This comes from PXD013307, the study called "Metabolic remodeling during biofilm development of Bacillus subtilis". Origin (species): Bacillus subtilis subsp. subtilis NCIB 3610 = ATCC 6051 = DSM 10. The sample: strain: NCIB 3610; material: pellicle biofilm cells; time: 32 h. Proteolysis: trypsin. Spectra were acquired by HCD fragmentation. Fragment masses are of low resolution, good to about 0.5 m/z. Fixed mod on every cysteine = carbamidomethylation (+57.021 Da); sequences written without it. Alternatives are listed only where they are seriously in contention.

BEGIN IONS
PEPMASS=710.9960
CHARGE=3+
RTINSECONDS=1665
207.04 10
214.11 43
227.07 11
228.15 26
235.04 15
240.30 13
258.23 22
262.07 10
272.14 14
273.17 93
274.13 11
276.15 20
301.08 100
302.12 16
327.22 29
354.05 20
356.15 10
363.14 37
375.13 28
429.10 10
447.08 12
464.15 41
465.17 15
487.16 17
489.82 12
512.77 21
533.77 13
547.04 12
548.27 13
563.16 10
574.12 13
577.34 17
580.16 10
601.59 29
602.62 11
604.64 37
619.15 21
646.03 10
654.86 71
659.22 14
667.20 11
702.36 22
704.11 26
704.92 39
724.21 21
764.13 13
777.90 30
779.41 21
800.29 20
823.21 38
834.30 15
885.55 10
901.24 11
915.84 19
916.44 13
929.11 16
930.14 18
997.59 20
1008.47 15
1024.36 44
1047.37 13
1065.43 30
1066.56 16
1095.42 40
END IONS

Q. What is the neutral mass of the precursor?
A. 2129.966 Da, found by subtracting 1.00728 from the m/z and multiplying the difference by 3.

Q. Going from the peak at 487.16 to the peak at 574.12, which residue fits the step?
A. Delta = 86.96; match: serine (S) (residue mass 87.03).

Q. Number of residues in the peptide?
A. It contains 19 residues.

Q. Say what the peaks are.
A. 273.17 = a2, 276.15 = y2, 301.08 = b2, 354.05 = b3-H2O, 363.14 = y3, 464.15 = y4, 487.16 = b4, 533.77 = b9^2 or y10^2, 574.12 = b5, 577.34 = y5, 619.15 = b11^2, 654.86 = b12^2, 724.21 = y6, 777.90 = b14^2, 779.41 = y14^2, 800.29 = b7, 823.21 = y15^2 or y7, 834.30 = b15^2, 915.84 = y17^2, 997.59 = y18^2, 1008.47 = y9, 1065.43 = y10, 1066.56 = y10 isotope

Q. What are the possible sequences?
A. {"HYADSPEEHGNAVFITSEK": 0.99}

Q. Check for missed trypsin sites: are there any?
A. Missed cleavages: none.

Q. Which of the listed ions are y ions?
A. y2, y3, y4, y5, y6, y9, y10, y14, y17 and y18.